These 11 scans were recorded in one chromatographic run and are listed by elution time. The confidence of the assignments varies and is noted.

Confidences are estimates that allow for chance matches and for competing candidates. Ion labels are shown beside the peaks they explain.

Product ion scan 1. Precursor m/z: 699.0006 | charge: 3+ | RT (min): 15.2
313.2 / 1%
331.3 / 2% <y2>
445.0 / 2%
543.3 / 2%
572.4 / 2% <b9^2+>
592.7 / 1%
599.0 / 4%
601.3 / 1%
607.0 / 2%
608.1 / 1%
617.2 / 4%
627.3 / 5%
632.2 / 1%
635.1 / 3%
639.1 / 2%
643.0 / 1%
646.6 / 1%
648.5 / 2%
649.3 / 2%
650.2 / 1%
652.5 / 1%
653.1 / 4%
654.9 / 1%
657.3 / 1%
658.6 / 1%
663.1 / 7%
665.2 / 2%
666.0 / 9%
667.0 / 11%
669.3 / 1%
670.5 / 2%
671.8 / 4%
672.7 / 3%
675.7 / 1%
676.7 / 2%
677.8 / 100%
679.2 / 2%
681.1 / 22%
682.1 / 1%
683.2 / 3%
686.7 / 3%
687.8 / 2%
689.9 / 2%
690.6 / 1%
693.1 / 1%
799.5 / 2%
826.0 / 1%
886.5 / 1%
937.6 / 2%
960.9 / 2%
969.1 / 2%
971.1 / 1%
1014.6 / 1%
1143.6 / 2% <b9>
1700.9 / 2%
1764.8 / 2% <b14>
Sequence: (+229.16)-GAGQQQSQEMM(+15.99)EVDRR
Match confidence: 45%
Not ruled out: (+229.16)-GAGQQQSQEM(+15.99)MEVDRR [40%]
These differ only in where the modification sits.
Source protein: Protein phosphatase 1 regulatory subunit 7 (PPP1R7, Q15435)

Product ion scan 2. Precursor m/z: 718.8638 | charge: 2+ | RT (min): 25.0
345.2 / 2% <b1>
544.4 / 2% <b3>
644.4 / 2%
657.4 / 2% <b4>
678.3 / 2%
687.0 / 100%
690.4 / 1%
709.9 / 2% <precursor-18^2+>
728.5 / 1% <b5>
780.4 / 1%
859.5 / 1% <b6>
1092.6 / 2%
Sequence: (+229.16)-DAQIAMM(+15.99)QQR
Match confidence: 80%
Not ruled out: (+229.16)-DAQIAM(+15.99)MQQR [5%]
These differ only in where the modification sits.
Source protein: Nuclear mitotic apparatus protein 1 (NUMA1, Q14980)

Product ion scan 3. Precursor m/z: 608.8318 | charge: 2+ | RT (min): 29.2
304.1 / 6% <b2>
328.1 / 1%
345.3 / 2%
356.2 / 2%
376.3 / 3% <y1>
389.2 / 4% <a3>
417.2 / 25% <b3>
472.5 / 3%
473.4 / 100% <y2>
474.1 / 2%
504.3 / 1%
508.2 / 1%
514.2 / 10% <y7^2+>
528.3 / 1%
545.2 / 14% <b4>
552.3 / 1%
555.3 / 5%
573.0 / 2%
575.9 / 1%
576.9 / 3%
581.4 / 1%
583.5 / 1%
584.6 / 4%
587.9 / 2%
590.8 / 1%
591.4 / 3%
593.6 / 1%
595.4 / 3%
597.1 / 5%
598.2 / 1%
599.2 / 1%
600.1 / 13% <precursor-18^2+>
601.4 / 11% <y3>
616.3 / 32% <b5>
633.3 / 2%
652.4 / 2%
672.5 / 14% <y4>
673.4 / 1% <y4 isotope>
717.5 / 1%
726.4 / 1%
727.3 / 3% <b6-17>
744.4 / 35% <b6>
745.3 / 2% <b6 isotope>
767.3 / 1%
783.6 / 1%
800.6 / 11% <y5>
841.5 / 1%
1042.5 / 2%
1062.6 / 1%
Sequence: (+42.01)-M(+15.99)NLQAQPK(+229.16)
Match confidence: 99%
Precursor mass error: +0.5 ppm | Source protein: Mitotic deacetylase-associated SANT domain protein (MIDEAS, Q6PJG2) | Order taken from the database: none

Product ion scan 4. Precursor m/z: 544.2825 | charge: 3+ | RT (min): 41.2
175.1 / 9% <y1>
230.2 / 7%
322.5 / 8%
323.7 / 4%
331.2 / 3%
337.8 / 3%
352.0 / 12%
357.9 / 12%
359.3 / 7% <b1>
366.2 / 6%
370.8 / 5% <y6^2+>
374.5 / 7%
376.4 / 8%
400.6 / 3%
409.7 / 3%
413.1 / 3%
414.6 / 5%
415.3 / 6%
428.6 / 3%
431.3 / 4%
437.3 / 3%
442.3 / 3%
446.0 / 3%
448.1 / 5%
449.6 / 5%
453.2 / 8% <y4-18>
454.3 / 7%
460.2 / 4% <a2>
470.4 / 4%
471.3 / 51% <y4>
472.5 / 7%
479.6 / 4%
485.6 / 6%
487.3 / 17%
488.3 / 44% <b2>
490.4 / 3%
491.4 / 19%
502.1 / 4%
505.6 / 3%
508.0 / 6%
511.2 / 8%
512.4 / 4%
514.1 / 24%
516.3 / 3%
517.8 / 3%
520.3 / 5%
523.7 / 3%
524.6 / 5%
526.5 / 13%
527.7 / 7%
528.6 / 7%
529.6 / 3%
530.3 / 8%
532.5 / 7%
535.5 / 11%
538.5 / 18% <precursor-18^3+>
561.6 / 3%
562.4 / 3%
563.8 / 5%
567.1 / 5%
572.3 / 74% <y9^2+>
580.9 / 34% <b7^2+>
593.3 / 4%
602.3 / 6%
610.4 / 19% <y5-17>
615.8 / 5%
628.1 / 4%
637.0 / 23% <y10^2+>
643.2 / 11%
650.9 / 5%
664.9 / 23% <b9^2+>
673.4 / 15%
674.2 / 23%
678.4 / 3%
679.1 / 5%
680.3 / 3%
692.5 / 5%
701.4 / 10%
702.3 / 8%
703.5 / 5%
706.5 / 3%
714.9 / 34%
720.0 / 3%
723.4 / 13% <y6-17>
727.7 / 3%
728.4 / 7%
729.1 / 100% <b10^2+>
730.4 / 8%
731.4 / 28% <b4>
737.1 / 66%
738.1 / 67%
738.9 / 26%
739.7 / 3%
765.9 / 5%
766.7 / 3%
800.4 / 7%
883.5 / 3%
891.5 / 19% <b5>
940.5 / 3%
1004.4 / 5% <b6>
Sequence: (+229.16)-EEWGC(+57.02)LRPAQR
Match confidence: 99%
Precursor mass error: +0.5 ppm | Order taken from the database: W3-G4, P8-A9

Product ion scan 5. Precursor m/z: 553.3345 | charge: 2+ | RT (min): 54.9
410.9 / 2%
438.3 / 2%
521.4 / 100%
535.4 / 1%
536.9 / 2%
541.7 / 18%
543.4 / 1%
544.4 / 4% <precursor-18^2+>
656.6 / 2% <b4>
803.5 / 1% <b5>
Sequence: (+229.16)-SLLLM(+15.99)QR
Match confidence: 90%
Precursor mass error: +1.5 ppm | Order taken from the database: S1-L4, Q6-R7

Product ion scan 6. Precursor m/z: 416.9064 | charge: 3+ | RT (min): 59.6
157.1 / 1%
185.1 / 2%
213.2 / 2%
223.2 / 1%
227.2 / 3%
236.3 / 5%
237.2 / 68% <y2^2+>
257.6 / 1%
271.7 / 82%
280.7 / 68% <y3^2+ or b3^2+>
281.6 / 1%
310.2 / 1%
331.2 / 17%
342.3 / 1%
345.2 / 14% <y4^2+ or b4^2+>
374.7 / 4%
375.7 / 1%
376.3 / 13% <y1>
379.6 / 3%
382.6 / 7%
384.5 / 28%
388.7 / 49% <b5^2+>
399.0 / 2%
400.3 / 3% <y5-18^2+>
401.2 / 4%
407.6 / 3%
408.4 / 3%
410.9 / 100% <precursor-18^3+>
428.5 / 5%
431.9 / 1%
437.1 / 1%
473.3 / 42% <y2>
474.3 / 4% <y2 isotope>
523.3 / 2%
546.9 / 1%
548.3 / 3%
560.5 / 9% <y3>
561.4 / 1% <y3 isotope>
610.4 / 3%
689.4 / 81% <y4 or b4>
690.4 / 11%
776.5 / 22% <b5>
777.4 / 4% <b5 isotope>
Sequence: (+229.16)-MAQESPK(+229.16)
Match confidence: 99%
Precursor mass error: +1.9 ppm | Source protein: Arfaptin-1 (ARFIP1, P53367) | Order taken from the database: M1-E4

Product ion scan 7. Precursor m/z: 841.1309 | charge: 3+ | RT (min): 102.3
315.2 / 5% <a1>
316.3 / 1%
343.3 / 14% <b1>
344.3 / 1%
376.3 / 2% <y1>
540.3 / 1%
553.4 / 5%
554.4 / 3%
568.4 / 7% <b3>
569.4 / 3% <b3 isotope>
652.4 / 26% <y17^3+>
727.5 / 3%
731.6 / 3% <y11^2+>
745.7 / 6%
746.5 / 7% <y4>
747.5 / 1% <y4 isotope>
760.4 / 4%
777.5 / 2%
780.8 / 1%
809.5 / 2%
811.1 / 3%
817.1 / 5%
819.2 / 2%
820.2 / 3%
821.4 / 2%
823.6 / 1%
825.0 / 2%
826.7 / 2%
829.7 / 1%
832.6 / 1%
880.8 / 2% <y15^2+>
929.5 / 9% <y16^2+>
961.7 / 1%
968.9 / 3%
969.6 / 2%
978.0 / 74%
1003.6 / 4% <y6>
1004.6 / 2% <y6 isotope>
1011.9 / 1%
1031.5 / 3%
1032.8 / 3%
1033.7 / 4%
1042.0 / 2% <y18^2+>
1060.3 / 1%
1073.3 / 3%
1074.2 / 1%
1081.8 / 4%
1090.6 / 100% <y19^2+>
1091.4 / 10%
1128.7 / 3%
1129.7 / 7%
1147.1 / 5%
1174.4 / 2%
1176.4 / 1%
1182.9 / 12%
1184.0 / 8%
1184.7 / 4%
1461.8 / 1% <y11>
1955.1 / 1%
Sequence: (+229.16)-LPQPPGAAVGGSTRPC(+57.02)PSWK(+229.16)
Match confidence: 99%
Precursor mass error: +1.3 ppm | Source protein: DNA-directed DNA/RNA polymerase mu (POLM, Q9NP87) | Order taken from the database: G6-V9, G10-R14, P15-C16, P17-W19

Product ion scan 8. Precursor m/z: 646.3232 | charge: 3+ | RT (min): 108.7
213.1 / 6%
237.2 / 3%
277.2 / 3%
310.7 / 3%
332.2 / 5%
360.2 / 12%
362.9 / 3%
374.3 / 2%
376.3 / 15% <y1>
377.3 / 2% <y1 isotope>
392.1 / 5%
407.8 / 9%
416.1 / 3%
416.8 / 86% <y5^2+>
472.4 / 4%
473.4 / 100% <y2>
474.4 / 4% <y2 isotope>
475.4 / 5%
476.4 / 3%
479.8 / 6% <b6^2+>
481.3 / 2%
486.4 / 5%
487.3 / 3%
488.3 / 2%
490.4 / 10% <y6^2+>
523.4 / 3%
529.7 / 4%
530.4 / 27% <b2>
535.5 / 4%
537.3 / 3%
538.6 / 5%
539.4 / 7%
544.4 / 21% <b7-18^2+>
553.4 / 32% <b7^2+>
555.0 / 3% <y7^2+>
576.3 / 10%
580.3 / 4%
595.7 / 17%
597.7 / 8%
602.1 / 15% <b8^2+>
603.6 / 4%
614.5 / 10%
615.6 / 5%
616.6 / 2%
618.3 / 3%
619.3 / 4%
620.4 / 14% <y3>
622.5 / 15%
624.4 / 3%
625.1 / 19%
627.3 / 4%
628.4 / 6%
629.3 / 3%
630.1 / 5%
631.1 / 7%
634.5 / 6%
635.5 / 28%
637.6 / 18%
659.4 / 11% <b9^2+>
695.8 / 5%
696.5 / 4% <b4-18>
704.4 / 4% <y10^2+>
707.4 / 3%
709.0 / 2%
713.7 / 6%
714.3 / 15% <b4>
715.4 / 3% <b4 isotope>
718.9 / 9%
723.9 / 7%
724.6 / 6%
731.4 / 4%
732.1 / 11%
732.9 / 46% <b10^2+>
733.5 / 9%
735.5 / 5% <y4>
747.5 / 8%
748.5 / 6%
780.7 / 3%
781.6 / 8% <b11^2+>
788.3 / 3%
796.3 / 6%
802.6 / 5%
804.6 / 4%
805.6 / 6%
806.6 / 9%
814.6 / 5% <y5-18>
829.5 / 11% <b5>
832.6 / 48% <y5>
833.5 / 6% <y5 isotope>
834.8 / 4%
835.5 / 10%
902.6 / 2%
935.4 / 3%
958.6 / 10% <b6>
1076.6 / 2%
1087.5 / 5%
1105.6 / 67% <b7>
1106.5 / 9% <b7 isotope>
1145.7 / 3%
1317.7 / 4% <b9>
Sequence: (+229.16)-NWPSDEM(+15.99)PDFPK(+229.16)
Match confidence: 99%
Precursor mass error: +1.8 ppm | Source protein: Rho GTPase-activating protein 1 (ARHGAP1, Q07960) | Order taken from the database: N1-W2, P3-S4

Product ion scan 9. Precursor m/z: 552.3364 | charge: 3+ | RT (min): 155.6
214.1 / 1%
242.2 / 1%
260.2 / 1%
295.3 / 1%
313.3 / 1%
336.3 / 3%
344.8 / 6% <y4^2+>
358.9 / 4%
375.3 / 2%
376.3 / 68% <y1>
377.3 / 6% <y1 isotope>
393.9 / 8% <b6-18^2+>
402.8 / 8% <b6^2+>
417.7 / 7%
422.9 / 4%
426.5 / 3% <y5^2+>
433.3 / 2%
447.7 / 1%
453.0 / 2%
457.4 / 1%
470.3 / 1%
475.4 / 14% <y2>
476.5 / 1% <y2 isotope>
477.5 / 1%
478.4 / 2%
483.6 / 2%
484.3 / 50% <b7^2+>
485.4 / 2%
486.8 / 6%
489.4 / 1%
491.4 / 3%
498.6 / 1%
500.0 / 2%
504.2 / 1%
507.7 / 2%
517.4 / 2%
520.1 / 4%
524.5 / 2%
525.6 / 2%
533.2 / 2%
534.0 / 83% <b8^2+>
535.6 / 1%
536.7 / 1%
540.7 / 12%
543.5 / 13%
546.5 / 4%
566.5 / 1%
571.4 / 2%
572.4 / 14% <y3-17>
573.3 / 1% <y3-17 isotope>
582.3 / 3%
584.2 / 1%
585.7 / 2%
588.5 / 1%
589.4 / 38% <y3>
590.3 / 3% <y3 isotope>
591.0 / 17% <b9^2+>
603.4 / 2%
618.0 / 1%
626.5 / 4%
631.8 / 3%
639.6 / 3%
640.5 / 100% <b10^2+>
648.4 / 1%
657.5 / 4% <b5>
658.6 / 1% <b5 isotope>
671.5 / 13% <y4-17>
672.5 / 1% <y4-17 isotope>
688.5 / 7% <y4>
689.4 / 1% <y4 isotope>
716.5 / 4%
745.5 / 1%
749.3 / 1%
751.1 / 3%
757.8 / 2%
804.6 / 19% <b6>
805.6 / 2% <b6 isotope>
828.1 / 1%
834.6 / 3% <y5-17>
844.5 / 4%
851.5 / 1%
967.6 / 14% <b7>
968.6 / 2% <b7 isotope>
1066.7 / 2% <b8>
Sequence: (+229.16)-AAIATFYVNVK(+229.16)
Match confidence: 99%
Precursor mass error: +0.8 ppm | Source protein: Centromere protein U (CENPU, Q71F23) | Order taken from the database: A1-T5

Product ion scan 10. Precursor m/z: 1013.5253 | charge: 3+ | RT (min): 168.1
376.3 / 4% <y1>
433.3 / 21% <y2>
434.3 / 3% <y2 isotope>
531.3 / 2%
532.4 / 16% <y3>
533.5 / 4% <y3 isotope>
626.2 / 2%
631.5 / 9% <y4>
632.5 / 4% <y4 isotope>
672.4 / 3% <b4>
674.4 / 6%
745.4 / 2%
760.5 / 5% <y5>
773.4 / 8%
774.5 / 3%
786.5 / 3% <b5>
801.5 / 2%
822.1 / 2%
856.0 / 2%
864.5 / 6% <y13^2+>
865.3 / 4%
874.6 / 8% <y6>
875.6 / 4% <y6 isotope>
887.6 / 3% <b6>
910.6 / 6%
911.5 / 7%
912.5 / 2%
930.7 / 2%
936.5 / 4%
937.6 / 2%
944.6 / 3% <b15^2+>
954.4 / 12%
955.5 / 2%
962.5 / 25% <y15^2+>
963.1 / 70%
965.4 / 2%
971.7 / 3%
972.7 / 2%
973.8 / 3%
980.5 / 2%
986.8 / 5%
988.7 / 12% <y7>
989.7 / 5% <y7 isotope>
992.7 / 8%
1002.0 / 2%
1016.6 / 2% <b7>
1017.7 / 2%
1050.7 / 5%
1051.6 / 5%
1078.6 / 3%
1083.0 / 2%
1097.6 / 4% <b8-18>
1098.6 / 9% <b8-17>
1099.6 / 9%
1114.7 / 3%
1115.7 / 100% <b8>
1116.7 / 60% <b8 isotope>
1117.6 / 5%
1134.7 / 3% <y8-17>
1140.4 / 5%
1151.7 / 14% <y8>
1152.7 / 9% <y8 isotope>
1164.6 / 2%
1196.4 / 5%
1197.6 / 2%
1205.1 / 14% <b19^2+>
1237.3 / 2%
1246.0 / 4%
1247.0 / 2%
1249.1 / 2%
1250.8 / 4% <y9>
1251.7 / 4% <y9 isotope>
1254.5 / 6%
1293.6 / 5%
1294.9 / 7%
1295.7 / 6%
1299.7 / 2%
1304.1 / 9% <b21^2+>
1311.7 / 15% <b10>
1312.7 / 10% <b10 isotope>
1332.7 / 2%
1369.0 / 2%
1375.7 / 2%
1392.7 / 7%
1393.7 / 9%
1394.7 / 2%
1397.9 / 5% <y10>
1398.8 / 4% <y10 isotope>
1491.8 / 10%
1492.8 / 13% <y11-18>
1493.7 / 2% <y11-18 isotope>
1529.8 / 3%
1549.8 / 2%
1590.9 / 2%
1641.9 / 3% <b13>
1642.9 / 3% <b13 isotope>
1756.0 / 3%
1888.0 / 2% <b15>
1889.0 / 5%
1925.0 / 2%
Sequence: (+229.16)-EALENTEVPVGC(+57.02)LM(+15.99)VYNNEVVGK(+229.16)
Match confidence: 99%
Precursor mass error: +1.1 ppm | Source protein: tRNA-specific adenosine deaminase 2 (ADAT2, Q7Z6V5) | Order taken from the database: E1-E4, P9-V10, G11-L13

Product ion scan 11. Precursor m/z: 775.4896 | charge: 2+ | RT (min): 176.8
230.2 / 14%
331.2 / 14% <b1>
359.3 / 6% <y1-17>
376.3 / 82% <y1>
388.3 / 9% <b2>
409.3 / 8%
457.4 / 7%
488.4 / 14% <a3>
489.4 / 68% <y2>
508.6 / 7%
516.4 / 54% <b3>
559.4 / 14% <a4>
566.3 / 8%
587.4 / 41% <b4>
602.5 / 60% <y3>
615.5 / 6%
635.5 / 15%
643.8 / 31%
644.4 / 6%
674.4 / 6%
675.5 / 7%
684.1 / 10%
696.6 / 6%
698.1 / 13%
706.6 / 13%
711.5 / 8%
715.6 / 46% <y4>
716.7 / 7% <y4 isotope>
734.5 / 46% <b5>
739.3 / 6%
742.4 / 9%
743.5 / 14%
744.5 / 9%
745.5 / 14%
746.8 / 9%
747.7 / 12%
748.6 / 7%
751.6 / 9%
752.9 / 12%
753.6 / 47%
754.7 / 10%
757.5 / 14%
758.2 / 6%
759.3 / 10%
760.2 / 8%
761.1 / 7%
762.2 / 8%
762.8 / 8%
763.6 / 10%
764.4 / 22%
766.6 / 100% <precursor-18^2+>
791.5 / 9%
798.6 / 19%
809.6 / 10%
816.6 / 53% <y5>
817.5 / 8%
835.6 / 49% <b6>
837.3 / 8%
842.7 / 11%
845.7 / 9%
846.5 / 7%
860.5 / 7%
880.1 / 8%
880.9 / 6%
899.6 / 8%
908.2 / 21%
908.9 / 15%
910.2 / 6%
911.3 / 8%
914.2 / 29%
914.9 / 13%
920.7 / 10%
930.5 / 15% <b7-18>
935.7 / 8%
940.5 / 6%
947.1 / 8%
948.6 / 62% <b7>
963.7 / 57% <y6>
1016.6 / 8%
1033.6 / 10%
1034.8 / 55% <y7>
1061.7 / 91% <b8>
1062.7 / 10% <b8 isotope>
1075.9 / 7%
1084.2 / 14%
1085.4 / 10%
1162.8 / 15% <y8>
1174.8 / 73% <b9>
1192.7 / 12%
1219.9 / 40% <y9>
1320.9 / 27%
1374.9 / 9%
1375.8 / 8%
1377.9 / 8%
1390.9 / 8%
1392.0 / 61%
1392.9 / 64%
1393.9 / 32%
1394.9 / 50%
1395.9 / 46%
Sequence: (+229.16)-TGQAFTLLLK(+229.16)
Match confidence: 99%
Precursor mass error: +0.1 ppm | Source protein: ATP-dependent RNA helicase DDX51 (DDX51, Q8N8A6) | Order taken from the database: none

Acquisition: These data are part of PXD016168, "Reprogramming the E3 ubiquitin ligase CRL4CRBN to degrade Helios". The sample is from Homo sapiens. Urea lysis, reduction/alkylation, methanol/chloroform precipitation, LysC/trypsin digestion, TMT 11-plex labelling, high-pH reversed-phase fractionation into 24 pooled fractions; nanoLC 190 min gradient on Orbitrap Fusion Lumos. Conditions of this sample: run type: fraction series; strain: Jurkat; material: cells; health: T-cell acute lymphoblastic leukemia cell line; time: 4 hours; tmt channels: vehicle (DMSO) x3, ALV1 1 µM, ALV2 1 µM; fraction: 16. For digestion, trypsin was used. Spectra from Orbitrap Fusion Lumos, fragmentation method CID. Expect fragment mass errors of up to 0.5 m/z.